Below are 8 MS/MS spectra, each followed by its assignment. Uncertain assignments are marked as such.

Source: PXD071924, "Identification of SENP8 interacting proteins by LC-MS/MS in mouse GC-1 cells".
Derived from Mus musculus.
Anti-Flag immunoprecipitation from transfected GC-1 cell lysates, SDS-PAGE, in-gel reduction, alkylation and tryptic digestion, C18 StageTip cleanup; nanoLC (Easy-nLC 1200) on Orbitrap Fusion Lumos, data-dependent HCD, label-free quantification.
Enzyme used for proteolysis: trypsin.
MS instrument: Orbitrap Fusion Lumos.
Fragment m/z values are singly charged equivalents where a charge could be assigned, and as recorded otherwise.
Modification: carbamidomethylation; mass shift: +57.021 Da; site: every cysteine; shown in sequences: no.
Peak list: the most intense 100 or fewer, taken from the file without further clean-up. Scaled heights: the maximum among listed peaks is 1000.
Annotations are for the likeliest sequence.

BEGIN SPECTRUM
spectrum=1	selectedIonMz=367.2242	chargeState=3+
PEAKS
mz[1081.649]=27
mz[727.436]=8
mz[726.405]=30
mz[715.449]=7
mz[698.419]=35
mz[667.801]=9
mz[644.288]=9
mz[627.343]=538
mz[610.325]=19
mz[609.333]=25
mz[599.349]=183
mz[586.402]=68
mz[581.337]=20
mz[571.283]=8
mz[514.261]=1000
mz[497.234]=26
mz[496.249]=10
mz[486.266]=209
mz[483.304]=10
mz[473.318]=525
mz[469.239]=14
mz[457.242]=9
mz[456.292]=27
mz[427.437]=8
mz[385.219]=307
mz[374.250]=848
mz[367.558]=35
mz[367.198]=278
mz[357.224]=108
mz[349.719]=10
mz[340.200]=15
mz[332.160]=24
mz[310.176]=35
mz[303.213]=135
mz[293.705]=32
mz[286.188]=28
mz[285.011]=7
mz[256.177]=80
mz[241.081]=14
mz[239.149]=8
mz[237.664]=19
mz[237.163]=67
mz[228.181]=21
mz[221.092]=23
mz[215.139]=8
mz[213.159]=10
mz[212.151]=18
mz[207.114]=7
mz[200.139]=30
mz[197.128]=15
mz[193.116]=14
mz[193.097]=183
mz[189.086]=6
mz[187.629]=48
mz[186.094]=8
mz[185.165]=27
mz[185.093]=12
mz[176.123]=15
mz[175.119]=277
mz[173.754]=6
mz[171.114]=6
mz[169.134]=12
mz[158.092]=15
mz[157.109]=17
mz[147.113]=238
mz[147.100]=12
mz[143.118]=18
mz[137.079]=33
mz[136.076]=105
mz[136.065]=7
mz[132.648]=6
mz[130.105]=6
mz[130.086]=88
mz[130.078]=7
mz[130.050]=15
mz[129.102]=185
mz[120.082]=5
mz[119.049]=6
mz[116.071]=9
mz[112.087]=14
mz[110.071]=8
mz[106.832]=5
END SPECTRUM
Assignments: 514.261 [b4], 374.250 [y3], 627.343 [b5], 473.318 [y4], 385.219 [b3], 175.119 [y1], 486.266 [a4], 599.349 [a5], 303.213 [y2], 357.224 [a3], 256.177 [b2], 586.402 [y5], 237.163 [y4^2], 187.629 [y3^2], 698.419 [y6-NH3], 293.705 [y5^2], 200.139 [internal AK], 286.188 [y2-NH3], 185.165 [internal LV-CO], 456.292 [y4-NH3], 497.234 [b4-NH3], 609.333 [b5-H2O], 228.181 [a2], 610.325 [b5-NH3], 237.664 [y4^2 iso1], 143.118 [internal VA-CO], 157.109 [y1-H2O], 176.123 [y1 iso1], 158.092 [y1-NH3], 193.116 [b3^2], 112.087 [immonium R-NH3], 496.249 [b4-H2O], 213.159 [internal LV], 239.149 [b2-NH3], 715.449 [y6], 171.114 [internal VA]
Interpretation: RVEELVAKR (0.99)
Mods: none
Calculated monoisotopic mass: 1098.6509 Da
Protein match: Arginine and glutamate-rich protein 1 (Arglu1, Q3UL36)
Observed mass: 1098.651 Da

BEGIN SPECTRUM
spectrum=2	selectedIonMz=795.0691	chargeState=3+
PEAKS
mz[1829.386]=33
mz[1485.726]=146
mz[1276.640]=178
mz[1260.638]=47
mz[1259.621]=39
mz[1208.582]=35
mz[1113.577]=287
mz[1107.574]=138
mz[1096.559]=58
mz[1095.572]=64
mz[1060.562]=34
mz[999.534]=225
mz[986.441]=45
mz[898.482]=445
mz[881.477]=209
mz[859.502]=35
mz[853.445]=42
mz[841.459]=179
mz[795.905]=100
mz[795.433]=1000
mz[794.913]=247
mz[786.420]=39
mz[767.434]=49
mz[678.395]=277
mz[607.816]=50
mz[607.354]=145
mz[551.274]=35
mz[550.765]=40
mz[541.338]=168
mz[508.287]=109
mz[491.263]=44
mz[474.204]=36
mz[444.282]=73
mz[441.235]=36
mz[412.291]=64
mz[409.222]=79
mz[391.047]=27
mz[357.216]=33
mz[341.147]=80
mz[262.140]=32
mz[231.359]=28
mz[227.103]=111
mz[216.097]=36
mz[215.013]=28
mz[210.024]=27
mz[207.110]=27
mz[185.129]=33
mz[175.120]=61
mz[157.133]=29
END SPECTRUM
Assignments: 898.482 [y8], 1113.577 [y10], 678.395 [y6], 999.534 [y9], 881.477 [b8], 841.459 [y7], 1276.640 [y11], 541.338 [b5], 1485.726 [b13], 607.354 [y5], 1107.574 [b10], 227.103 [internal EP], 508.287 [y4], 341.147 [internal PEN], 409.222 [y3], 412.291 [b4], 1095.572 [y10-H2O], 175.120 [y1], 1096.559 [y10-NH3], 767.434 [b7], 491.263 [y4-NH3], 1259.621 [y11-NH3], 216.097 [internal NT], 441.235 [b8^2], 357.216 [internal KVE], 185.129 [b2], 157.133 [a2]
Interpretation: ALKVEPENPEYNTGYAVVAYR (0.99)
Mods: none
Calculated monoisotopic mass: 2382.1856 Da
Protein match: Antiviral innate immune response effector IFIT1 (Ifit1, Q64282)
Observed mass: 2382.185 Da

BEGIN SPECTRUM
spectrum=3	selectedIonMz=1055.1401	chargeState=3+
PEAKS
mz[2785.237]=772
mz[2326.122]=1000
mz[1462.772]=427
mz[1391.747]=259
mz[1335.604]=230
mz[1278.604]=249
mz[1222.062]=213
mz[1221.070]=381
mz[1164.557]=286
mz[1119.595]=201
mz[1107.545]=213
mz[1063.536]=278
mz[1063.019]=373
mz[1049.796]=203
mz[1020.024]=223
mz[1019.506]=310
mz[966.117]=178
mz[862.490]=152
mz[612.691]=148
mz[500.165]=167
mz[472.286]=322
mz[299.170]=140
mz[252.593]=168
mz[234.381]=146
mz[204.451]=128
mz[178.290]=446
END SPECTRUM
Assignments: 2326.122 [y25], 2785.237 [y29], 1462.772 [y14], 1221.070 [y26^2], 1063.019 [y22^2], 472.286 [y4], 1019.506 [y21^2], 1391.747 [y13], 1335.604 [y28^2], 1119.595 [y10], 862.490 [y7]
Interpretation: YSQDDNDGGSSSSGASSVAGSQGTVFKDSPLR (0.90)
Mods: none
Calculated monoisotopic mass: 3162.3974 Da
Observed mass: 3162.398 Da

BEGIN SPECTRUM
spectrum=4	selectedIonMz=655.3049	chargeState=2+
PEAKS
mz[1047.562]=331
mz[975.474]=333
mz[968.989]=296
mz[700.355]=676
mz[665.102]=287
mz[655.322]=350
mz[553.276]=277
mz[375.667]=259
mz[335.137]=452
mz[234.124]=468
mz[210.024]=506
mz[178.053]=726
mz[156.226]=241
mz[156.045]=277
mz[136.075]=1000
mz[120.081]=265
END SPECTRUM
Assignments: 136.075 [immonium Y], 700.355 [y5], 335.137 [b3], 975.474 [y7], 553.276 [y4], 120.081 [immonium F]
Interpretation: YGNFQFFQMK (0.90)
Mods: none
Calculated monoisotopic mass: 1308.5961 Da
Protein match: Interferon-induced protein with tetratricopeptide repeats 2 (Ifit2, Q64112)
Observed mass: 1308.595 Da

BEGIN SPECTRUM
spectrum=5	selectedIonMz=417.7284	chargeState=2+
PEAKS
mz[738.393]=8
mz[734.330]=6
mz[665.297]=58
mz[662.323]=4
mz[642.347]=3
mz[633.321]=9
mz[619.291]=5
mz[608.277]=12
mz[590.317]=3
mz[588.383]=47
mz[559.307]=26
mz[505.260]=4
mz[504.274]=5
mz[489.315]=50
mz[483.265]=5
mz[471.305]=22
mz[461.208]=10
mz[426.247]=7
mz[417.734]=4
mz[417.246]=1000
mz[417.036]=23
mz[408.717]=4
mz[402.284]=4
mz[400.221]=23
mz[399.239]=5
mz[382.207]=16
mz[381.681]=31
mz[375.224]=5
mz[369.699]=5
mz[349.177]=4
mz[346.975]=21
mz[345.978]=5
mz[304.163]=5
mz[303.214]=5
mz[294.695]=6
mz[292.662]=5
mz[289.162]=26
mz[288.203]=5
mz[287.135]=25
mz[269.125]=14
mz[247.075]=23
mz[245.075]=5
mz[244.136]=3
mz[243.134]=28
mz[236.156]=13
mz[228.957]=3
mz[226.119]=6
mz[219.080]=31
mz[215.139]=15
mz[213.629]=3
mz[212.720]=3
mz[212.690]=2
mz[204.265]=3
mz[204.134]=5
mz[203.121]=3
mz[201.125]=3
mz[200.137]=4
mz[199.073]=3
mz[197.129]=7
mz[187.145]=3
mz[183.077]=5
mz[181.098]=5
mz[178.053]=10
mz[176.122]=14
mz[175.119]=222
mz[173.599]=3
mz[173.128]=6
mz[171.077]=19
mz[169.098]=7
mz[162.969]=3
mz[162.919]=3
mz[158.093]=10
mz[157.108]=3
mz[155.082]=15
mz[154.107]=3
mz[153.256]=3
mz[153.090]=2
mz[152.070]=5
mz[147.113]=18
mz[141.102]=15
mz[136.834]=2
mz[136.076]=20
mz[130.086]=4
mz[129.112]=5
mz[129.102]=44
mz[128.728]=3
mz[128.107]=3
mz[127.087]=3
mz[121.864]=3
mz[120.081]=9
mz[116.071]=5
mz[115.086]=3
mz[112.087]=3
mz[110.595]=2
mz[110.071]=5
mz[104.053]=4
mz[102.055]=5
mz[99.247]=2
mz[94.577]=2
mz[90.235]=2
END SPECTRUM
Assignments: 175.119 [y1], 489.315 [y4], 588.383 [y5], 219.080 [a2], 247.075 [b2], 471.305 [y4-H2O], 176.122 [y1 iso1], 236.156 [y4-H2O^2], 158.093 [y1-NH3], 294.695 [y5^2], 129.112 [immonium R], 303.214 [y2], 402.284 [y3], 104.053 [immonium M], 157.108 [y1-H2O], 112.087 [immonium R-NH3]
Interpretation: DMVSVKR (0.95)
Mods: none
Calculated monoisotopic mass: 833.4429 Da
Protein match: Glycine--tRNA ligase (Gars1, Q9CZD3)
Observed mass: 833.442 Da

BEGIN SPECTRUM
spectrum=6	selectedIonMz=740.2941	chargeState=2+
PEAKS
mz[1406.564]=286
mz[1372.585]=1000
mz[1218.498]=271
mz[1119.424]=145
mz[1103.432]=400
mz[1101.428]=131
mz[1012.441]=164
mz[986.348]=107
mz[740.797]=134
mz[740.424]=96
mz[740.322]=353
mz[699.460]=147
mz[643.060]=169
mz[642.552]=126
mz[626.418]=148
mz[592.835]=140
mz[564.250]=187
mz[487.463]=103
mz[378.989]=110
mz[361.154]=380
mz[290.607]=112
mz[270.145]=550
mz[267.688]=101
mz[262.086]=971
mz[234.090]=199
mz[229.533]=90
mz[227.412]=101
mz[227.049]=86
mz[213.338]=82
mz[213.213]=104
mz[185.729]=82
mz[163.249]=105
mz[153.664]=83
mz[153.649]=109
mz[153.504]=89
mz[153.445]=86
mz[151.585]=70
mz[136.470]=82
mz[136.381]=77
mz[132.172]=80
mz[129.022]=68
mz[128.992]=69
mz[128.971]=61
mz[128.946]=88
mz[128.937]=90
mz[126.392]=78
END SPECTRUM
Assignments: 262.086 [b2], 1218.498 [y10], 234.090 [a2]
Interpretation: CTCDEAPDLENR (0.60)
Observed mass: 1478.574 Da

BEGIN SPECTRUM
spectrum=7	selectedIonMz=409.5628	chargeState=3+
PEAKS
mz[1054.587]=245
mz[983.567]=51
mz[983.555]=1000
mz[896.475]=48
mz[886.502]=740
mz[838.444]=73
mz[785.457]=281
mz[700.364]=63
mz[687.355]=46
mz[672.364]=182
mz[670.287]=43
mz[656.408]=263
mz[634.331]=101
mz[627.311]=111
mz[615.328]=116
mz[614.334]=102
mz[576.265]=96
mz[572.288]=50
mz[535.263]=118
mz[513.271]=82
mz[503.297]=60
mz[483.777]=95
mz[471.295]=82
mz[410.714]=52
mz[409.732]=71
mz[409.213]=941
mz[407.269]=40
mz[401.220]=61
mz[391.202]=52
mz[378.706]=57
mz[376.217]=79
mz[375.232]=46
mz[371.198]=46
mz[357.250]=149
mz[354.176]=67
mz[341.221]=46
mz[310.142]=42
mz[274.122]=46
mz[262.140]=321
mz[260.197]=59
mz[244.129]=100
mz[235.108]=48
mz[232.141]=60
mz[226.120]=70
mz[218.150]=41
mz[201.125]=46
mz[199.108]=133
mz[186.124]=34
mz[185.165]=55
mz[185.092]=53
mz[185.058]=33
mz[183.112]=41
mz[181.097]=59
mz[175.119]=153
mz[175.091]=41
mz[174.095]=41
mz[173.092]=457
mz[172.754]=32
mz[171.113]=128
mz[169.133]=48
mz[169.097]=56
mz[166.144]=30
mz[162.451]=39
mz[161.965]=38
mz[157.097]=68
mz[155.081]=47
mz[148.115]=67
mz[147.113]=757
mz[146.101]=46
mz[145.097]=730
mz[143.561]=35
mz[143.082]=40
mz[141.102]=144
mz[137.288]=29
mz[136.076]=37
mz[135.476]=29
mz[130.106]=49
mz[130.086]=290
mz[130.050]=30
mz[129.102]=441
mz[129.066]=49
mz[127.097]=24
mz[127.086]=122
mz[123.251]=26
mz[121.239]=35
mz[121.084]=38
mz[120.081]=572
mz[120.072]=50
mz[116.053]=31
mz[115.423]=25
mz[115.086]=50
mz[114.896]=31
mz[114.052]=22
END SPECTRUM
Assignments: 983.555 [y9], 147.113 [y1], 886.502 [y8], 145.097 [a2], 173.092 [b2], 129.102 [y1-H2O], 130.086 [y1-NH3], 785.457 [y7], 656.408 [y6], 1054.587 [y10], 357.250 [y3], 141.102 [internal AP-CO], 199.108 [internal PT], 171.113 [internal PT-CO], 627.311 [internal PTEGKN], 244.129 [b3], 513.271 [internal PTEGK], 471.295 [y4], 226.120 [b3-H2O], 148.115 [y1 iso1], 260.197 [y2], 181.097 [internal PT-H2O], 169.097 [internal AP], 115.086 [internal AA-CO], 130.106 [y1-H2O iso1], 155.081 [b2-H2O], 146.101 [a2 iso1], 174.095 [b2 iso1], 143.082 [internal AA], 186.124 [internal GK]
Interpretation: TAAPTEGKNPLK (0.99)
Mods: none
Calculated monoisotopic mass: 1225.6667 Da
Protein match: RNA-binding protein 15 (Rbm15, Q0VBL3)
Observed mass: 1225.667 Da

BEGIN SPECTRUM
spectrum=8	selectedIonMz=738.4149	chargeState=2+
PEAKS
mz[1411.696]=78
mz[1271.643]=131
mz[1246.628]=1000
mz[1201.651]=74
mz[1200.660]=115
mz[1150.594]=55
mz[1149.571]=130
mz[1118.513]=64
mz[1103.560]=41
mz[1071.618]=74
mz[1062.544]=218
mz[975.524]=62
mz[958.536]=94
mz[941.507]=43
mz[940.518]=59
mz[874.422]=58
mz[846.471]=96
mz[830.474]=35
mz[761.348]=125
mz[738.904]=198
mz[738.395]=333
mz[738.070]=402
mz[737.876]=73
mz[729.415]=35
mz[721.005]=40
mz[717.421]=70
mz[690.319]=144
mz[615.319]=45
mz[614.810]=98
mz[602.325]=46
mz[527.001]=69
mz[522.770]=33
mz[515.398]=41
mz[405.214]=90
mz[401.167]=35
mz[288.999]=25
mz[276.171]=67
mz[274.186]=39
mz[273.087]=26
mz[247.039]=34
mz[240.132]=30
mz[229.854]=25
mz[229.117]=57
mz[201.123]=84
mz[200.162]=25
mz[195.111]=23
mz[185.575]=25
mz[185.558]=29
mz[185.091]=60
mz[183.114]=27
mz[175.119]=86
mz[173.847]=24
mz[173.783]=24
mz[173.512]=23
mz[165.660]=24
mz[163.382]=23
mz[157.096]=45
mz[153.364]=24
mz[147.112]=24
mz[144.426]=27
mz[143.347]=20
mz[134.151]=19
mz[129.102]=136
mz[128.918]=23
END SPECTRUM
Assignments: 129.102 [y1-H2O], 1200.660 [y10], 958.536 [y8], 405.214 [b3], 1071.618 [y9], 276.171 [b2], 940.518 [y8-H2O], 941.507 [y8-NH3], 830.474 [y7], 147.112 [y1]
Interpretation: FKEIQTQNLNLK (0.90)
Mods: none
Calculated monoisotopic mass: 1474.8144 Da
Protein match: CASP8-associated protein 2 (Casp8ap2, Q9WUF3)
Observed mass: 1474.815 Da